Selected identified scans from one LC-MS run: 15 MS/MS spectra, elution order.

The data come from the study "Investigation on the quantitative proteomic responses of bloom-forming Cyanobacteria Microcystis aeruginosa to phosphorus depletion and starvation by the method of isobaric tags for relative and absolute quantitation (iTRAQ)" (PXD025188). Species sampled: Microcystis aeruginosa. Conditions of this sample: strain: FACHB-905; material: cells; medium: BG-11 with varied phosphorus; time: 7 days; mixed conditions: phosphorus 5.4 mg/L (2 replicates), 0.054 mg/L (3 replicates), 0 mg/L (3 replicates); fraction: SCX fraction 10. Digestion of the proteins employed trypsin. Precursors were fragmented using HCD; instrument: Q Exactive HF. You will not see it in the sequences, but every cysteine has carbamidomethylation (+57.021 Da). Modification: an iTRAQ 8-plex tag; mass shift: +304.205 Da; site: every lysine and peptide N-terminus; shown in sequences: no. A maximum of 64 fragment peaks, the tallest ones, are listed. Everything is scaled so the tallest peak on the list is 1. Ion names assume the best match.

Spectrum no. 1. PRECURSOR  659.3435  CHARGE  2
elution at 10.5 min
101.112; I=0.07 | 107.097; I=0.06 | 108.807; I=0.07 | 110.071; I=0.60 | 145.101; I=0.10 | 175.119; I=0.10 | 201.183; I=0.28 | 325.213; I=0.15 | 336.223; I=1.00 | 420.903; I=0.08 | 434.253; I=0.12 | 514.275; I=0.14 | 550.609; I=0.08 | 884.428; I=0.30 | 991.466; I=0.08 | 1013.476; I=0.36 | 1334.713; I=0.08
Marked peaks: 175.119: y1; 514.275: y5; 884.428: y8; 434.253: b1
Rank 1: EQQNPQGGR (fairly confident)
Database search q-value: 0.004
Protein's organism: Microcystis aeruginosa

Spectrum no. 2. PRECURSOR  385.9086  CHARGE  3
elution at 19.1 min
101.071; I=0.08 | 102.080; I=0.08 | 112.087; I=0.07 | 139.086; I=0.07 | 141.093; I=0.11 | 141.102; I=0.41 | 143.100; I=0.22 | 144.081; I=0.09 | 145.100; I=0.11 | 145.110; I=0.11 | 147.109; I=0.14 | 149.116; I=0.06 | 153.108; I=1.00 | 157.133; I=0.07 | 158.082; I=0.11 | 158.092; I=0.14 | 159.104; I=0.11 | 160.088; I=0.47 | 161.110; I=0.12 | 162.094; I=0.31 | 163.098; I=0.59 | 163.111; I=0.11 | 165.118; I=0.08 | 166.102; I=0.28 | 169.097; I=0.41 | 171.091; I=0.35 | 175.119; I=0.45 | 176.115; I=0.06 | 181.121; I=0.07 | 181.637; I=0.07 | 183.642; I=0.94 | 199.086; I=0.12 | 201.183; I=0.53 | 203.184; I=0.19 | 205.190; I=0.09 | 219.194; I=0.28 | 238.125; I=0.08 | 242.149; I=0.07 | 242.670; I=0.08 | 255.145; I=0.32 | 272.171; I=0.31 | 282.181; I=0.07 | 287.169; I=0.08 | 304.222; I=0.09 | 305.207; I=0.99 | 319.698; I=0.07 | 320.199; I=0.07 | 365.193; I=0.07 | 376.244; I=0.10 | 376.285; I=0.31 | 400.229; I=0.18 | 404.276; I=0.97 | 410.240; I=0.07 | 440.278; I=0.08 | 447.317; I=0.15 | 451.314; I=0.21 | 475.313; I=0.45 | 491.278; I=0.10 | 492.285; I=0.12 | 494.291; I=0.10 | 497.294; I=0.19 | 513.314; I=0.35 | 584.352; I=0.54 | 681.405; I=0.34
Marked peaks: 175.119: y1; 272.171: y2; 400.229: y3; 513.314: y4; 584.352: y5; 681.405: y6; 475.313: b2; 158.092: y1-NH3; 255.145: y2-NH3; 376.285: a1; 282.181: internal PAI; 410.240: internal PAIQ; 101.071: imm. Q; 112.087: imm. R-NH3
Rank 1: VAPAIQPR (confident)
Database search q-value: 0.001
Protein's organism: Microcystis aeruginosa

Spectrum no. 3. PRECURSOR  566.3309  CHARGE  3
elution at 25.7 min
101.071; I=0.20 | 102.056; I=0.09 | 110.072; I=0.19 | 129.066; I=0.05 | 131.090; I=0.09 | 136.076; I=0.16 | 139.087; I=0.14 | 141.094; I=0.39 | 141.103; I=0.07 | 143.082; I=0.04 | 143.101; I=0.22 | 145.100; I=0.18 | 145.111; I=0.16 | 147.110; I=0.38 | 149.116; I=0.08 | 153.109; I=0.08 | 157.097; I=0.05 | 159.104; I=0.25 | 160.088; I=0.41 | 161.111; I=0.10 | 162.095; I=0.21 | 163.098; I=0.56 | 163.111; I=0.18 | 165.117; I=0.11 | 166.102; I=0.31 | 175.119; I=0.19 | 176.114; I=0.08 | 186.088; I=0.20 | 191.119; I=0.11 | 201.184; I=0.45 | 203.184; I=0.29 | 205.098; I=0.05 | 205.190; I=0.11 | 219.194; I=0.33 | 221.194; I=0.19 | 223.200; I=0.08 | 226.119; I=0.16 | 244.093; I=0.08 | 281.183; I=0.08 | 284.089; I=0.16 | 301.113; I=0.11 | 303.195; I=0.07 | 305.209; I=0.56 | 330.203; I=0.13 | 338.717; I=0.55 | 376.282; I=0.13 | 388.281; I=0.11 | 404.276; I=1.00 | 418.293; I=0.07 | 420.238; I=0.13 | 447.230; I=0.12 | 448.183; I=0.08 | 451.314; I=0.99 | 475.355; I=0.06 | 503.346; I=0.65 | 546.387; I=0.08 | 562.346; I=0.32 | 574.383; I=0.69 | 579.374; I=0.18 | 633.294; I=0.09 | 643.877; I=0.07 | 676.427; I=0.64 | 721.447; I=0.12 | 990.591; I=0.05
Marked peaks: 451.314: y1; 579.374: y2; 676.427: y3; 338.717: y3^2; 404.276: b1; 503.346: b2; 574.383: b3; 721.447: b4; 562.346: y2-NH3; 330.203: y3-NH3^2; 376.282: a1; 475.355: a2; 546.387: a3; 301.113: internal GQD; 448.183: internal FGQD; 101.071: imm. Q; 305.209: intact tag
Rank 1: VVAFGQDPQK (confident)
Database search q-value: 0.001
Protein's organism: Microcystis aeruginosa

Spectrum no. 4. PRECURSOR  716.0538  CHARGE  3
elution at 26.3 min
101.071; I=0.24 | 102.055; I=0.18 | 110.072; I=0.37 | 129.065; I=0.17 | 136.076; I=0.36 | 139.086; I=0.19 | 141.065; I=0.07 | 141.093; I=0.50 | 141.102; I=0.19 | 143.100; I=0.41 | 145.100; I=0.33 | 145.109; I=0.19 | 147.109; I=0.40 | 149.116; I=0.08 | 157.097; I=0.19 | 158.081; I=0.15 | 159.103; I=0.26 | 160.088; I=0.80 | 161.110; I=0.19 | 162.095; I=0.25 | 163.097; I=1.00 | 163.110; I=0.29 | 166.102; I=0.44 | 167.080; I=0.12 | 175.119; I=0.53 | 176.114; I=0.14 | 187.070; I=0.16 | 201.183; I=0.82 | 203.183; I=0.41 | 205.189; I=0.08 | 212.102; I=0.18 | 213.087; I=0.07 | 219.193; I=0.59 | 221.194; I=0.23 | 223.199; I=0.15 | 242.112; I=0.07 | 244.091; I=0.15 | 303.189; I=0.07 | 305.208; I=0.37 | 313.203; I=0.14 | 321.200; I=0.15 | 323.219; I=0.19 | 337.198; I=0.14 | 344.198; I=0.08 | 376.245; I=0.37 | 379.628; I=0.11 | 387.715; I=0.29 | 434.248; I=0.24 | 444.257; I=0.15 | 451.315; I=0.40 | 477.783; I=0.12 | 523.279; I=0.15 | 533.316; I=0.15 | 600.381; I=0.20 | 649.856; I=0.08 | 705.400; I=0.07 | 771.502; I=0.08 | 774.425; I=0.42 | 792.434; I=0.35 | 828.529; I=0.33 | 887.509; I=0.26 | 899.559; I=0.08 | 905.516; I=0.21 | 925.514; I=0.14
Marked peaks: 175.119: y1; 600.381: y6; 925.514: y9; 376.245: b1; 523.279: b2; 101.071: imm. Q; 102.055: imm. E; 110.072: imm. H; 305.208: intact tag
Rank 1: AM(ox)ITEQGGLTSHGAILAR (fairly confident)
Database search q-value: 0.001
Protein's organism: Microcystis aeruginosa

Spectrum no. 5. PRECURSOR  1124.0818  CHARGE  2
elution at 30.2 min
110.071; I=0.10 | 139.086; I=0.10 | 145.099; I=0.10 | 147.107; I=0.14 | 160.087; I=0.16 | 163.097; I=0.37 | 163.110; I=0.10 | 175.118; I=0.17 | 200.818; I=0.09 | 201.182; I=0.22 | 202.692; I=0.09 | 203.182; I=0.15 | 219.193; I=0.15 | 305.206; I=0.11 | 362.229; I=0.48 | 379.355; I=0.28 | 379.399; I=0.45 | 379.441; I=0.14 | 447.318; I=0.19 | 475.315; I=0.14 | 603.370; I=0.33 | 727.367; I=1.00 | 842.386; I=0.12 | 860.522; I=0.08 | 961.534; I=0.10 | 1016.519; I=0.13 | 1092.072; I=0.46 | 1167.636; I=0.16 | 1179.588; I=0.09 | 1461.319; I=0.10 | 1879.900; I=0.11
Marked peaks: 175.118: y1; 727.367: y7; 842.386: y8; 1167.636: y11; 362.229: b1; 475.315: b2; 603.370: b3; 1179.588: b9; 1016.519: b8-CH4SO; 447.318: a2; 1092.072: parent-CH4SO^2; 110.071: imm. H
Rank 1: GLQSM(ox)GADVLIDGGMVHAR (fairly confident)
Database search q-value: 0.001
Protein's organism: Microcystis aeruginosa

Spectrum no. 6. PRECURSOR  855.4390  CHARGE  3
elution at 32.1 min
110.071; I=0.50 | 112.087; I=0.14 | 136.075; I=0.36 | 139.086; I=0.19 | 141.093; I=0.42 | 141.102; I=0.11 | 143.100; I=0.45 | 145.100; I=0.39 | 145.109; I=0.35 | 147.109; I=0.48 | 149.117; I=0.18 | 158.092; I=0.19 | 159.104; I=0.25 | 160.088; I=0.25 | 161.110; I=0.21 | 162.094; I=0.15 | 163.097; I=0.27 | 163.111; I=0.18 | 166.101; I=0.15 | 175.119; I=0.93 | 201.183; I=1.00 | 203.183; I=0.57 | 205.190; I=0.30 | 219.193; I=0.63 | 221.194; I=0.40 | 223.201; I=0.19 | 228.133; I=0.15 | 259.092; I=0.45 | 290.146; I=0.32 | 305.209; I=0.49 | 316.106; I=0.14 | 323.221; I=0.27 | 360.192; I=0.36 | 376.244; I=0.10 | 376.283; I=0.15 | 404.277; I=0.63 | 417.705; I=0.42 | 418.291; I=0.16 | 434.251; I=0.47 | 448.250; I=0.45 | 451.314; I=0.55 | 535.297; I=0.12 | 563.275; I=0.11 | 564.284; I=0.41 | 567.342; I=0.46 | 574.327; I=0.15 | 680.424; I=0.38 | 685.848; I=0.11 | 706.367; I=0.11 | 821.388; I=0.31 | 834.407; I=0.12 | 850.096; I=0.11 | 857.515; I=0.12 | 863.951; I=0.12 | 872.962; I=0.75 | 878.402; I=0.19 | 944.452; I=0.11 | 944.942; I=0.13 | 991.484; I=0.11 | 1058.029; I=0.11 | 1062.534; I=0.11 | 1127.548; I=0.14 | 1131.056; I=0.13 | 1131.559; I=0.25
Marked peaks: 175.119: y1; 448.250: y4; 563.275: y5; 360.192: y6^2; 834.407: y7; 417.705: y7^2; 872.962: y16^2; 434.251: b1; 535.297: b2; 706.367: b4; 158.092: y1-NH3; 863.951: y16-H2O^2; 112.087: imm. R-NH3; 305.209: intact tag
Rank 1: ETGNNGIAINLLTDDRDSVSR (fairly confident)
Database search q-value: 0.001
Protein's organism: Microcystis aeruginosa

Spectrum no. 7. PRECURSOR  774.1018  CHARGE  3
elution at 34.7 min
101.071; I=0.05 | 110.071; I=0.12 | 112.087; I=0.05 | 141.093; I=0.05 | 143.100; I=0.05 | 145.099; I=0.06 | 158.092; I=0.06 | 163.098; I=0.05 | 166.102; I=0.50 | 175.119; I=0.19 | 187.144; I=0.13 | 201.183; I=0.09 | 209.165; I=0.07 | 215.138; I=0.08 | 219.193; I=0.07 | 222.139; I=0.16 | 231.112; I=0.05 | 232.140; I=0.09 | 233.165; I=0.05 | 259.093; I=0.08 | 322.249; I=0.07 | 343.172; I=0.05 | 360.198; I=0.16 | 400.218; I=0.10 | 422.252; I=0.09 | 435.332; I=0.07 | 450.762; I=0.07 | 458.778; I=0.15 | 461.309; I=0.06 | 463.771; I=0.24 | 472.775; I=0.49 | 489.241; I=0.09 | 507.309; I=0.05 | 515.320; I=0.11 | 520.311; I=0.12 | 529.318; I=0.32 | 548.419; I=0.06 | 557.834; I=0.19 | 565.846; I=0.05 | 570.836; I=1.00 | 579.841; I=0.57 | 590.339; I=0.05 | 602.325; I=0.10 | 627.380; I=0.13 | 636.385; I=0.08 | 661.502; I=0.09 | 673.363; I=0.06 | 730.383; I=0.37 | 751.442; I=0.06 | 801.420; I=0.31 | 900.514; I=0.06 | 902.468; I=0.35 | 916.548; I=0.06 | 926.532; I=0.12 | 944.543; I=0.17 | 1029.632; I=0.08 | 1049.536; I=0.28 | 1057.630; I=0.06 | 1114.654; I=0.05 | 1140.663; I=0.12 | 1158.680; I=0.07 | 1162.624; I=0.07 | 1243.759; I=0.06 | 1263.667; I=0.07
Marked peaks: 175.119: y1; 232.140: y2; 360.198: y3; 489.241: y4; 602.325: y5; 673.363: y6; 730.383: y7; 801.420: y8; 902.468: y9; 1049.536: y10; 1162.624: y11; 1263.667: y12; 461.309: b1; 422.252: b5^2; 944.543: b6; 472.775: b6^2; 1057.630: b7; 529.318: b7^2; 1158.680: b8; 579.841: b8^2; 636.385: b9^2; 158.092: y1-NH3; 343.172: y3-NH3; 926.532: b6-H2O; 463.771: b6-H2O^2; 520.311: b7-H2O^2; 1140.663: b8-H2O; 570.836: b8-H2O^2; 627.380: b9-H2O^2; 751.442: b11-H2O^2; 916.548: a6; 1029.632: a7; 187.144: internal TI-CO; 215.138: internal TI; 101.071: imm. Q; 112.087: imm. R-NH3
Rank 1: RPTPSTITLFTAGALEQGR (confident)
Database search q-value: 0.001
Protein's organism: Microcystis aeruginosa

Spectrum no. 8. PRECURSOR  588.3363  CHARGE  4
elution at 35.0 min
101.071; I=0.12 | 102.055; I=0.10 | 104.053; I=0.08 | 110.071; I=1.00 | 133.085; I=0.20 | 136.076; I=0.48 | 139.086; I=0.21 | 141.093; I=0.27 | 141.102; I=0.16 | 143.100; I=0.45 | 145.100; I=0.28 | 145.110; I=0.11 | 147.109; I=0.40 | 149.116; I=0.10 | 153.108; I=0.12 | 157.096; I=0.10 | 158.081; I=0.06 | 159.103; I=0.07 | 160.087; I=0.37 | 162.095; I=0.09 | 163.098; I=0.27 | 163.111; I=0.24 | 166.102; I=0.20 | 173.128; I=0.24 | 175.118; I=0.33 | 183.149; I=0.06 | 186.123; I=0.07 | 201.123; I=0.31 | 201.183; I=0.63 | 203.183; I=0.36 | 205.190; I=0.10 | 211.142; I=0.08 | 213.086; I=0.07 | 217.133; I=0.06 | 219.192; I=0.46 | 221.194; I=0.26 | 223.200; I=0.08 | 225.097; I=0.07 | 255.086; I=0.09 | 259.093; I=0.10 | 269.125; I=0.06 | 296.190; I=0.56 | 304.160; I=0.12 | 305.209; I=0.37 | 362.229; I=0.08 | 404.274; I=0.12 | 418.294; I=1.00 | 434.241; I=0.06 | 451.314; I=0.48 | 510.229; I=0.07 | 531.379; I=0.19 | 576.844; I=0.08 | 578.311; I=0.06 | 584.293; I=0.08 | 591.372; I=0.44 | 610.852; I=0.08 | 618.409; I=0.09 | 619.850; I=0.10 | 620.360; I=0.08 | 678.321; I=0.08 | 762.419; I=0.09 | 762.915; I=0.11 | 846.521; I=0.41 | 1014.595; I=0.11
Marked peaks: 451.314: y1; 578.311: y14^3; 418.294: b1; 531.379: b2; 618.409: b3; 846.521: b5; 1014.595: b7; 619.850: b9^2; 762.419: b12^2; 591.372: y3-H2O; 296.190: y3-H2O^2; 610.852: b9-H2O^2; 110.071: imm. H; 305.209: intact tag; 762.915: b12^2+i
Rank 1: IISIDPAHSLGDAFGTK (confident)
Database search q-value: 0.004
Protein's organism: Microcystis aeruginosa

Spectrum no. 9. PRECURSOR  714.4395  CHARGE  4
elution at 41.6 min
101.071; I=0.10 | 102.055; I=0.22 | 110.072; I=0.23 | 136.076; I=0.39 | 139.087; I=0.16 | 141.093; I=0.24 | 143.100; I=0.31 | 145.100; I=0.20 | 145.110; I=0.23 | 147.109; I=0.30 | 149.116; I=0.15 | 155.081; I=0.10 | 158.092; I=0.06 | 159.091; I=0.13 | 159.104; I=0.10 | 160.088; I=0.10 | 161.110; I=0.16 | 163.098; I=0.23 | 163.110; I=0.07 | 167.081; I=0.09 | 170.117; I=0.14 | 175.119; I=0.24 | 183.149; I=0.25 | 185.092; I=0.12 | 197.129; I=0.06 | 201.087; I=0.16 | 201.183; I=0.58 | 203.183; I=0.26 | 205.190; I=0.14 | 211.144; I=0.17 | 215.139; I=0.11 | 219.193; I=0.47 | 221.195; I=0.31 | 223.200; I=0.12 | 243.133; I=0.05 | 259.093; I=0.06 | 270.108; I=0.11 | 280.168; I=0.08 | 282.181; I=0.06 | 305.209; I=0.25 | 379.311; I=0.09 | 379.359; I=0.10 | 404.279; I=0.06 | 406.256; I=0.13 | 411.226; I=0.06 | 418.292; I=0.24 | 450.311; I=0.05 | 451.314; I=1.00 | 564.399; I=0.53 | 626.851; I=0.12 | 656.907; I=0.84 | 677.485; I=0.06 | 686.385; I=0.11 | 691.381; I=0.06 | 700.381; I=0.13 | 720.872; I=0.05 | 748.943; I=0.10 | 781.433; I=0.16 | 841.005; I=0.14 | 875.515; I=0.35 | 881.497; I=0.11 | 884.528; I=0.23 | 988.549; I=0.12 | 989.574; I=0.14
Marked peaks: 451.314: y1; 564.399: y2; 677.485: y3; 406.256: b1; 781.433: b4; 656.907: b6^2; 748.943: b8^2; 841.005: b10^2; 884.528: b11^2; 989.574: b13^2; 875.515: b11-H2O^2; 282.181: internal PIA; 102.055: imm. E; 305.209: intact tag
Rank 1: TFIDVKPSIASPIAELIK (confident)
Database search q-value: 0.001
Protein's organism: Microcystis aeruginosa

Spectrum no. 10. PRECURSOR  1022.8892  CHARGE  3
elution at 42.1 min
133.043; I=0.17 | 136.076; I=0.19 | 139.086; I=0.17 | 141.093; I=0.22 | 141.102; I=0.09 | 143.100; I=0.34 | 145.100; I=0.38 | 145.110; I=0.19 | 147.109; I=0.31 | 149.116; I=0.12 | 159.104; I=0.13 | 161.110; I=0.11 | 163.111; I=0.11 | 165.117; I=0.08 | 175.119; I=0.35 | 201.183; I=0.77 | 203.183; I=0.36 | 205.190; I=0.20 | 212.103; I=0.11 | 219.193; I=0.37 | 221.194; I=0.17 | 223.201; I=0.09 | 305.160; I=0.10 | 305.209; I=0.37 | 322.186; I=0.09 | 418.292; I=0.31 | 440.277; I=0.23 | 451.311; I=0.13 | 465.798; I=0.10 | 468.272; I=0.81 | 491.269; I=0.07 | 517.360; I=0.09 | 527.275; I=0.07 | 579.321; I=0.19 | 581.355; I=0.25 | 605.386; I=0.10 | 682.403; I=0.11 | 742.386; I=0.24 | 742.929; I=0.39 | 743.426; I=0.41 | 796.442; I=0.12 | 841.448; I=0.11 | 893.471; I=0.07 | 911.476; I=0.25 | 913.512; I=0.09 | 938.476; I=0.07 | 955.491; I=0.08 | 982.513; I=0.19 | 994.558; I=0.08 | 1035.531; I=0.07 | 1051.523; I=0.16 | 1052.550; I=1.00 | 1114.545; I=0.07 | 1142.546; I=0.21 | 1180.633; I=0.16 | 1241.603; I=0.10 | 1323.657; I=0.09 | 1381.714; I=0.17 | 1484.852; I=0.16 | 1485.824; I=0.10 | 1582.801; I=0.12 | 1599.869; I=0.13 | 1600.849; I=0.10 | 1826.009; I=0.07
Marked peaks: 175.119: y1; 322.186: y2; 579.321: y5; 742.386: y6; 841.448: y7; 955.491: y8; 1052.550: y9; 1484.852: y10; 742.929: y10^2; 1599.869: y11; 1826.009: y13; 913.512: y13^2; 468.272: b1; 581.355: b2; 682.403: b3; 796.442: b4; 911.476: b5; 982.513: b6; 1142.546: b7; 1241.603: b8; 1582.801: b11; 305.160: y2-NH3; 938.476: y8-NH3; 1035.531: y9-NH3; 893.471: b5-H2O; 440.277: a1; 1114.545: a7; 212.103: internal PN; 133.043: imm. C(cam); 136.076: imm. Y; 305.209: intact tag; 743.426: y10^2+i
Rank 1: YLTNDACVLLDKPNVYGSIFR (confident)
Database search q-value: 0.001
Protein's organism: Microcystis aeruginosa

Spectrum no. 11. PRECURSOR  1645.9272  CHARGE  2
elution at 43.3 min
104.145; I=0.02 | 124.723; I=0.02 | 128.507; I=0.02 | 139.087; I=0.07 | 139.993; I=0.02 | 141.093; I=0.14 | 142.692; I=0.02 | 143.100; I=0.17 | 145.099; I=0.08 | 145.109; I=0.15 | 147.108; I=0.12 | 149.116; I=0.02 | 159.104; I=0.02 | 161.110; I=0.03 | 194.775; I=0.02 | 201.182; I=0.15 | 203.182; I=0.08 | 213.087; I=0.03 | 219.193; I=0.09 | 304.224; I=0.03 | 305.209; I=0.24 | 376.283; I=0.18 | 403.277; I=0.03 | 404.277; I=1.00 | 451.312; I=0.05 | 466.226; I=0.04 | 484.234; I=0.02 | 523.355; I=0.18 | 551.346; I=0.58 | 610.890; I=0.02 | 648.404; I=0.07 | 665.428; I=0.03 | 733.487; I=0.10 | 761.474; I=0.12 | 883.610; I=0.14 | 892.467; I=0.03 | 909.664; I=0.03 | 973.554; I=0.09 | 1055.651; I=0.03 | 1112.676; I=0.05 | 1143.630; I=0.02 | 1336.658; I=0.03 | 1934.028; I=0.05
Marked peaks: 451.312: y1; 883.610: y2; 1055.651: y4; 1112.676: y5; 1934.028: y12; 404.277: b1; 551.346: b2; 761.474: b4; 973.554: b6; 376.283: a1; 523.355: a2; 733.487: a4; 484.234: internal PDLGT; 305.209: intact tag
Rank 1: VFPLPDLGTLPMTEYTVGGDKK (fairly confident)
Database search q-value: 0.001
Protein's organism: Microcystis aeruginosa

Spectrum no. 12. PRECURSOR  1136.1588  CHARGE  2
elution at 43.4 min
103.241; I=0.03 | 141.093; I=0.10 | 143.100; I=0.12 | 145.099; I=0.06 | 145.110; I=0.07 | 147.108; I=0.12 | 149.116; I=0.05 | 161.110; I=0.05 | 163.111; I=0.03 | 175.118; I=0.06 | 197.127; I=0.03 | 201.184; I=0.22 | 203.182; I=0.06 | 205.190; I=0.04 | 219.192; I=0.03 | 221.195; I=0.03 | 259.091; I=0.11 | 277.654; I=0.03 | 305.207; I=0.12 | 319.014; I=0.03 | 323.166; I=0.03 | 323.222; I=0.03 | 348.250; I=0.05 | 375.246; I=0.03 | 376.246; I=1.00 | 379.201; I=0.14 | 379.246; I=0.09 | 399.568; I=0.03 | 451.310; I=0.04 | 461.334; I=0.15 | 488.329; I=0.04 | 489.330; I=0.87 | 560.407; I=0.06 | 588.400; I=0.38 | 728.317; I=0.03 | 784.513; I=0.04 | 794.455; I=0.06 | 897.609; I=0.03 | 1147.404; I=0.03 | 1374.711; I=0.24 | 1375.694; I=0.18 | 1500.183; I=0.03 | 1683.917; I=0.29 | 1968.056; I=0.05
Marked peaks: 175.118: y1; 794.455: y6; 1374.711: y11; 1683.917: y14; 376.246: b1; 489.330: b2; 588.400: b3; 784.513: b5; 897.609: b6; 348.250: a1; 461.334: a2; 560.407: a3; 197.127: internal VP; 259.091: internal EE
Rank 1: AIVPVLPPQEEFPYVLR (fairly confident)
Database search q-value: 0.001
Protein's organism: Microcystis aeruginosa

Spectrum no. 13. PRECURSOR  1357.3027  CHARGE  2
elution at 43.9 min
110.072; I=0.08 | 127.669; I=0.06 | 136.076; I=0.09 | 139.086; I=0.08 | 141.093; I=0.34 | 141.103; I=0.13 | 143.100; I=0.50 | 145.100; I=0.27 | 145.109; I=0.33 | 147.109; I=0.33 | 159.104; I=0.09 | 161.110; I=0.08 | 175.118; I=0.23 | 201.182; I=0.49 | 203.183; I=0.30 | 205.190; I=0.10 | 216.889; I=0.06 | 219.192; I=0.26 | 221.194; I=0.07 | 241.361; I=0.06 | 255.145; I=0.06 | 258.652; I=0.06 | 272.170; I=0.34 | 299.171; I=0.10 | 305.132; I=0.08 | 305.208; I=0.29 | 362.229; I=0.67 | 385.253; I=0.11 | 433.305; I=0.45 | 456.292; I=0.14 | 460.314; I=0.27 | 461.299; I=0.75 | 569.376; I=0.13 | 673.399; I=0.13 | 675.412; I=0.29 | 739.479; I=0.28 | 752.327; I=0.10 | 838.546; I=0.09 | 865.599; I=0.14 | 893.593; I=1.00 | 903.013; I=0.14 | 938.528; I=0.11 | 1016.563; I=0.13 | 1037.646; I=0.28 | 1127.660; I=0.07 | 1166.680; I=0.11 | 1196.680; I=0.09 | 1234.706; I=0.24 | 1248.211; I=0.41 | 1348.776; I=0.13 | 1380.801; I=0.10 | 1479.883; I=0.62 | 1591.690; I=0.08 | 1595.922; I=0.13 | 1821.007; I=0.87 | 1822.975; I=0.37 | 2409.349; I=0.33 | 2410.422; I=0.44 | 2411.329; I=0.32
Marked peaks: 175.118: y1; 272.170: y2; 385.253: y3; 456.292: y4; 569.376: y5; 739.479: y7; 838.546: y8; 1037.646: y10; 1166.680: y11; 1380.801: y13; 1479.883: y14; 1821.007: y17; 362.229: b1; 461.299: b2; 893.593: b3; 1234.706: b6; 903.013: b11^2; 938.528: b12^2; 1016.563: b14^2; 255.145: y2-NH3; 433.305: a2; 865.599: a3; 1348.776: parent-NH3^2; 299.171: internal QAV; 305.208: intact tag
Rank 1: GVKPEDVTLEQAVGLLALPR (confident)
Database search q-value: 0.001
Protein's organism: Microcystis aeruginosa

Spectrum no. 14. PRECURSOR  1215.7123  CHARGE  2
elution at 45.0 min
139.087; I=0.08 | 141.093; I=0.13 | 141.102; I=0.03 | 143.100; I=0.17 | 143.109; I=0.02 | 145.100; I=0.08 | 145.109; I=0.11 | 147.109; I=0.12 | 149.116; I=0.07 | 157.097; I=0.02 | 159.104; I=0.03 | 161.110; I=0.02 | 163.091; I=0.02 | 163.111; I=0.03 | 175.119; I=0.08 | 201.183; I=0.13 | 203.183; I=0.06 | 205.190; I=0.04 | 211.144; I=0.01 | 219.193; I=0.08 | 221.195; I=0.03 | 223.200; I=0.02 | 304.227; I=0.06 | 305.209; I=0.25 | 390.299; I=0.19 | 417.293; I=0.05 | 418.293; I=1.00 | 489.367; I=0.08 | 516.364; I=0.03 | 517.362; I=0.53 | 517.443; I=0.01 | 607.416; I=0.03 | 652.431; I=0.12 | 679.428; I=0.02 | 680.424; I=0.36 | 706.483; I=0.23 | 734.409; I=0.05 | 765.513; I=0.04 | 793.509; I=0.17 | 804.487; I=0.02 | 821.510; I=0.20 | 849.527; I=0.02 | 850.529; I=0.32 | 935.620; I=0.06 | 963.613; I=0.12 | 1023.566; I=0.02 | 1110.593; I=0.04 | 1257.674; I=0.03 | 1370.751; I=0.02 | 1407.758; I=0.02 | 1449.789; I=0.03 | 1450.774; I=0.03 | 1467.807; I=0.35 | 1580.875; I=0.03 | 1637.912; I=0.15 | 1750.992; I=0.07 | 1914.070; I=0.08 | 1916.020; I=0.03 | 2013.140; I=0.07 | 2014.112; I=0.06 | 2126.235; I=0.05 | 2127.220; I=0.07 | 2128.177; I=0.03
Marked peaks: 175.119: y1; 607.416: y2; 706.483: y3; 821.510: y4; 1023.566: y6; 1110.593: y7; 1257.674: y8; 1370.751: y9; 1467.807: y10; 734.409: y10^2; 1580.875: y11; 1637.912: y12; 1750.992: y13; 1914.070: y14; 2013.140: y15; 418.293: b1; 517.362: b2; 680.424: b3; 793.509: b4; 850.529: b5; 963.613: b6; 804.487: y4-NH3; 1449.789: y10-H2O; 1450.774: y10-NH3; 390.299: a1; 489.367: a2; 652.431: a3; 765.513: a4; 935.620: a6; 211.144: internal LP; 305.209: intact tag
Rank 1: IVYLGLPLFSSDDVKR (confident)
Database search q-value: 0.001
Protein's organism: Microcystis aeruginosa

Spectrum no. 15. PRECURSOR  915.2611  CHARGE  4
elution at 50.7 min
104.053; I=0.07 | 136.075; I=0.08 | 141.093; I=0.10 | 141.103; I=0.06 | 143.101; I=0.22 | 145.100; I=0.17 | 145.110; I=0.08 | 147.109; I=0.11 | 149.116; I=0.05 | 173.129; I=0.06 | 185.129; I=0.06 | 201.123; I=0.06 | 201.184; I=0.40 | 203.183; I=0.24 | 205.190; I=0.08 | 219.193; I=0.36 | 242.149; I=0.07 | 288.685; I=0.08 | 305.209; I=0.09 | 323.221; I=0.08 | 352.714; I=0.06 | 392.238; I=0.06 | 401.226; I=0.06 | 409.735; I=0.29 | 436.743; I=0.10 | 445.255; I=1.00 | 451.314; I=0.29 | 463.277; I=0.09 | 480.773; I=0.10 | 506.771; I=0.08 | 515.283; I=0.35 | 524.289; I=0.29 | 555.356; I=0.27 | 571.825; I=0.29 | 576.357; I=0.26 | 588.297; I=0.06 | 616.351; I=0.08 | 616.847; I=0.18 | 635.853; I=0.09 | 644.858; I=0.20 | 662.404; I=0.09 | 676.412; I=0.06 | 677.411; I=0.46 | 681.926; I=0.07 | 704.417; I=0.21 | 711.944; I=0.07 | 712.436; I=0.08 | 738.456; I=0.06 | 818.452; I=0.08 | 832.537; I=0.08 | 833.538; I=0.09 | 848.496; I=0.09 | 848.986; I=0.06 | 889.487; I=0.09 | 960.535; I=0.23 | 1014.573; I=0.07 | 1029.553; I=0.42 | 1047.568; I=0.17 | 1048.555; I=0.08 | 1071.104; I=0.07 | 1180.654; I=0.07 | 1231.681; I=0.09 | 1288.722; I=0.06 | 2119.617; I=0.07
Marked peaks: 451.314: y1; 677.411: y3; 555.356: y4^2; 662.404: y6^2; 711.944: y7^2; 848.496: y9^2; 392.238: b1; 463.277: b2; 576.357: b3; 704.417: b4; 818.452: b5; 889.487: b6; 960.535: b7; 1047.568: b8; 1231.681: b10; 1288.722: b11; 1029.553: b8-H2O; 242.149: internal IAG; 104.053: imm. M; 305.209: intact tag
Rank 1: SALQNAASIAGMVLTTECIVVDKPEK (confident)
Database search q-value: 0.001
Protein's organism: Microcystis aeruginosa